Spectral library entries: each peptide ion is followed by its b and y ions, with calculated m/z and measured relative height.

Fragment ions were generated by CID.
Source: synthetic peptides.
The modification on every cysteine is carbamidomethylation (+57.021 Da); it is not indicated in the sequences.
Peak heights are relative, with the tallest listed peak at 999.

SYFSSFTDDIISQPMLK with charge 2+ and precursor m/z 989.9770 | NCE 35
391.2374 21 y3
398.1711 37 b3
465.2781 7 y8++
485.2031 23 b4
488.2901 999 y4
522.7916 8 y9++
572.2351 22 b5
580.3050 11 y10++
616.3487 139 y5
703.3807 931 y6
704.3630 253 y12++
719.3035 58 b6
791.3951 22 y14++
816.4648 494 y7
820.3512 46 b7
864.9293 148 y15++
929.5488 104 y8
935.3781 81 b8
946.4609 68 y16++
1044.5758 130 y9
1050.4050 60 b9
1159.6028 213 y10
1163.4891 183 b10
1260.6504 437 y11
1276.5732 304 b11
1363.6052 125 b12
1407.7189 155 y12
1491.6638 575 b13
1494.7509 102 y13
1581.7828 65 y14
1588.7166 1 b14
1719.7571 25 b15
1728.8513 12 y15
1832.8412 115 b16

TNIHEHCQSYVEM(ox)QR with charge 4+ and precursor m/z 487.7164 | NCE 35
152.0924 1 y2++
175.1190 16 y1
216.0979 10 b2
225.6101 32 y3++
290.1314 79 y4++
298.1292 1 b7+++
298.1454 1 b5++
303.1775 85 y2
329.1819 5 b3
339.6656 100 y5++
340.8154 9 b8+++
366.6748 4 b6++
369.8260 38 b9+++
421.1973 11 y6++
424.1805 80 b10+++
446.6902 14 b7++
450.2129 274 y3
466.2408 34 b4
494.8748 8 y11+++
510.7194 9 b8++
528.7426 15 y8++
540.5612 18 y12+++
554.2355 189 b9++
579.2555 428 y4
595.2834 9 b5
616.2701 12 y14+++
635.7671 999 b10++
677.2874 6 y10++
678.3239 87 y5
685.3013 503 b11++
732.3423 4 b6
741.8087 1 y11++
749.8226 102 b12++
810.3381 1 y12++
823.3403 6 b13++
841.3873 4 y6
1020.4316 1 b8
1056.4779 1 y8

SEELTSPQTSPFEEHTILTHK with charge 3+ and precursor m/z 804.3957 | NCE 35
284.1717 2 y2
346.1245 52 b3
385.2194 4 y3
425.2507 4 y7++
459.2086 50 b4
489.7720 3 y8++
498.3035 10 y4
554.2933 3 y9++
560.2562 68 b5
611.3875 51 y5
647.2883 65 b6
676.3539 47 y11++
712.4352 7 y6
719.8699 30 y12++
744.3410 5 b7
770.3937 32 y13++
834.4230 16 y14++
849.4941 3 y7
850.3759 2 b15++
872.3996 4 b8
882.9494 999 y15++
900.8998 1 b16++
926.4654 667 y16++
957.4418 4 b17++
973.4473 5 b9
976.9893 619 y17++
1013.9838 1 b18++
1060.4794 11 b10
1064.5077 4 b19++
1107.5793 1 y9
1133.0371 8 b20++
1162.5739 1 y20++
1254.6477 1 y10
1304.6005 1 b12
1351.7004 6 y11
1433.6431 1 b13
1438.7325 1 y12
1539.7802 1 y13
1667.8387 1 y14

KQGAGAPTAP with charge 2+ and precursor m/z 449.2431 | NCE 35
187.1077 53 y2
257.1426 7 b6++
257.1608 7 b2
288.1554 3 y3
314.1823 5 b3
356.1928 15 b8++
385.2082 188 y4
385.2194 188 b4
391.7114 320 b9++
442.2408 22 b5
456.2453 4 y5
513.2667 171 y6
513.2780 171 b6
584.3038 9 y7
610.3307 4 b7
641.3253 14 y8
711.3784 108 b8
769.3839 3 y9
782.4155 999 b9

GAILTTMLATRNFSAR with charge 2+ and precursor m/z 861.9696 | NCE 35
242.1499 8 b3
246.1561 9 y2
333.1881 49 y3
355.2340 46 b4
456.2816 113 b5
461.7463 36 y8++
480.2565 106 y4
518.2883 41 y9++
557.3293 110 b6
565.3235 17 b11++
583.8086 74 y10++
594.2994 321 y5
622.3450 29 b12++
634.3324 142 y11++
684.8563 162 y12++
688.3698 136 b7
739.3952 69 b14++
741.3983 159 y13++
750.4006 70 y6
797.9403 250 y14++
801.4539 62 b8
833.4589 999 y15++
851.4482 61 y7
872.4910 41 b9
922.4854 105 y8
973.5387 57 b10
1035.5695 71 y9
1129.6398 253 b11
1166.6099 70 y10
1243.6827 165 b12
1267.6576 56 y11
1368.7052 40 y12
1390.7511 147 b13
1477.7832 89 b14
1481.7893 12 y13
1548.8203 444 b15
1594.8734 11 y14

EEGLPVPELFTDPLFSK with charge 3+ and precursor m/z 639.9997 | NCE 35
191.1103 1 y3++
234.1448 21 y2
247.6523 3 y4++
259.0925 7 b2
296.1787 5 y5++
316.1139 12 b3
353.6921 7 y6++
381.2133 31 y3
404.2160 10 y7++
429.1980 54 b4
477.7502 20 y8++
494.2973 32 y4
526.2507 38 b5
534.2922 33 y9++
591.3501 118 y5
625.3192 112 b6
647.3399 89 y11++
696.8741 18 y12++
706.3770 48 y6
722.3719 13 b7
745.4005 999 y13++
801.9425 14 y14++
807.4247 148 y7
830.4532 69 y15++
851.4146 51 b8
954.4931 64 y8
964.4986 28 b9
1067.5771 14 y9
1111.5670 5 b10
1196.6198 4 y10
1293.6725 5 y11
1327.6416 3 b12
1489.7937 1 y13
1537.7784 1 b14

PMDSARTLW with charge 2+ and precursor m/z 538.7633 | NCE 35
205.0972 134 y1
229.1005 165 b2
288.1686 1 y4++
318.1812 32 y2
329.6525 35 b6++
344.1275 165 b3
367.2032 16 y6++
380.1763 50 b7++
419.2289 15 y3
431.1595 53 b4
436.7184 385 b8++
490.2369 15 y8++
502.1966 23 b5
575.3300 82 y4
646.3671 89 y5
658.2977 77 b6
733.3992 213 y6
759.3454 64 b7
848.4261 999 y7
872.4294 453 b8
979.4666 212 y8

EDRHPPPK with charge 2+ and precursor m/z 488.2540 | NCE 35
147.1128 55 y1
244.1656 136 y2
245.0768 44 b2
288.1686 58 y5++
318.1484 25 b5++
341.2183 24 y3
366.2192 60 y6++
401.1779 75 b3
415.2012 163 b7++
423.7327 999 y7++
438.2711 116 y4
538.2368 39 b4
575.3300 37 y5
731.4311 191 y6
732.3423 102 b6
829.3951 160 b7
846.4581 75 y7

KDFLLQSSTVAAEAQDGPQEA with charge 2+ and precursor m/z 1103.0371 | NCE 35
391.1976 34 b3
444.2089 124 y4
501.2303 274 y5
504.2816 68 b4
560.3058 13 b10++
616.2573 200 y6
617.3657 192 b5
631.3430 21 b12++
731.3828 40 b14++
744.3159 330 y7
745.4243 263 b6
795.4121 42 b15++
815.3530 456 y8
832.4564 159 b7
881.4363 22 b17++
919.4883 195 b8
944.3956 420 y9
993.9920 150 b19++
1015.4327 537 y10
1020.5360 287 b9
1058.5133 774 b20++
1086.4698 999 y11
1119.6045 958 b10
1185.5382 185 y12
1190.6416 612 b11
1261.6787 623 b12
1286.5859 102 y13
1373.6179 127 y14
1390.7213 721 b13
1460.6499 236 y15
1461.7584 440 b14
1588.7085 223 y16
1589.8170 396 b15
1701.7926 165 y17
1704.8439 481 b16
1761.8654 137 b17
1814.8767 33 y18
1858.9181 7 b18
1961.9451 7 y19

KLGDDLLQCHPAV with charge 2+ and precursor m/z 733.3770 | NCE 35
242.1863 19 b2
286.1761 301 y3
299.2078 17 b3
356.1658 6 y6++
378.2185 2 b7++
414.2347 121 b4
423.2350 49 y4
442.2478 6 b8++
469.2498 22 y8++
522.2631 9 b9++
529.2617 176 b5
583.2657 157 y5
584.2768 38 y10++
590.7926 243 b10++
612.7875 12 y11++
639.3190 138 b11++
642.3457 89 b6
669.3295 193 y12++
674.8375 873 b12++
711.3243 222 y6
755.4298 166 b7
824.4083 194 y7
883.4883 164 b8
937.4924 281 y8
1043.5190 178 b9
1052.5193 297 y9
1167.5463 40 y10
1180.5779 999 b10
1224.5677 277 y11
1277.6307 1 b11
1337.6519 149 y12
1348.6678 5 b12

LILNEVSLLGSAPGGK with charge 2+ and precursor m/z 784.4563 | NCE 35
227.1754 9 b2
261.1557 15 y3
340.2595 59 b3
358.2085 687 y4
429.2456 284 y5
454.3024 24 b4
516.2776 303 y6
573.2991 999 y7
583.3450 95 b5
614.8303 3 y13++
671.3723 135 y14++
682.4134 176 b6
686.3832 485 y8
769.4454 76 b7
799.4672 166 y9
882.5295 222 b8
886.4993 572 y10
985.5677 269 y11
995.6136 455 b9
1052.6350 178 b10
1114.6102 88 y12
1139.6670 172 b11
1210.7042 195 b12
1228.6532 137 y13
1307.7570 11 b13
1341.7373 107 y14
1364.7784 2 b14
1421.7998 7 b15

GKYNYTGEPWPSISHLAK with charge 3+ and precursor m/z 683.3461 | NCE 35
218.1499 8 y2
232.1186 1 b4++
278.1661 7 y5++
331.2340 14 y3
334.7081 7 y6++
349.1870 10 b3
364.1741 2 b6++
378.2242 6 y7++
426.7505 723 y8++
457.2061 10 b8++
463.2299 14 b4
468.2929 21 y4
505.7325 32 b9++
519.7902 18 y9++
555.3250 91 y5
568.3166 415 y10++
598.7722 211 b10++
626.2933 66 b5
632.8379 24 y11++
647.2986 96 b11++
661.3486 113 y12++
668.4090 102 y6
690.8146 9 b12++
711.8724 89 y13++
727.3409 45 b6
747.3566 19 b13++
755.4410 140 y7
784.3624 31 b7
793.4041 51 y14++
850.4255 75 y15++
852.4938 999 y8
859.4021 18 b15++
913.4050 354 b8
915.9441 76 b16++
931.9572 200 y16++
951.4626 47 b17++
996.0047 6 y17++
1010.4578 32 b9
1038.5731 36 y9
1135.6259 49 y10
1196.5371 338 b10
1264.6685 2 y11
1293.5898 1 b11
1321.6899 3 y12
1380.6219 1 b12
1717.7969 1 b15